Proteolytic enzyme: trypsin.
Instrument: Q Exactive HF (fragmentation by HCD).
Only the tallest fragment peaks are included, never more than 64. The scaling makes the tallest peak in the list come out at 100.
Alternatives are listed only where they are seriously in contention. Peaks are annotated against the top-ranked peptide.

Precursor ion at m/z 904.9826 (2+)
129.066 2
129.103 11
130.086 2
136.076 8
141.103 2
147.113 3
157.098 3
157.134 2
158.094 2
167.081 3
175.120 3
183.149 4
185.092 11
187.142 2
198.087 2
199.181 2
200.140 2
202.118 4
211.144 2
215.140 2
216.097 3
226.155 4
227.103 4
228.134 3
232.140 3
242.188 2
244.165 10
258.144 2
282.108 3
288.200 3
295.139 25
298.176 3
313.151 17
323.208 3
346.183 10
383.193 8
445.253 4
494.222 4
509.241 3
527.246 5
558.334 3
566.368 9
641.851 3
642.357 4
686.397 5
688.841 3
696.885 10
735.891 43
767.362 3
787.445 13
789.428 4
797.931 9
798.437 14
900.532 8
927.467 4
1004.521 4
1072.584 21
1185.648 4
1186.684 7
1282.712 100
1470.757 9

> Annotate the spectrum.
[(175.12, "y1"), (232.14, "y2"), (346.18, "y3"), (445.25, "y4"), (558.33, "y5"), (686.40, "y6"), (787.45, "y7"), (900.53, "y8"), (1072.58, "y9"), (1185.65, "y10"), (1282.71, "y11"), (641.85, "y11^2"), (797.93, "y14^2"), (527.25, "b5"), (158.09, "y1-17"), (696.89, "y12-18^2"), (789.43, "y14-17^2"), (509.24, "b5-18"), (1004.52, "b9-18"), (157.10, "internal PS-28"), (167.08, "internal PS-18"), (183.15, "internal PI-28"), (185.09, "internal PS"), (187.14, "internal LT-28"), (198.09, "internal SQ-18"), (211.14, "internal PI"), (215.14, "internal LT"), (216.10, "internal SQ"), (295.14, "internal PSQ-18"), (313.15, "internal PSQ"), (383.19, "internal PID[Carbamidomethyl]"), (642.36, "y11^2 13C"), (798.44, "y14^2 13C")]

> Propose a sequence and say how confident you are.
1. VDPSQPID[Carbamidomethyl]LTQLVNGR | 0.90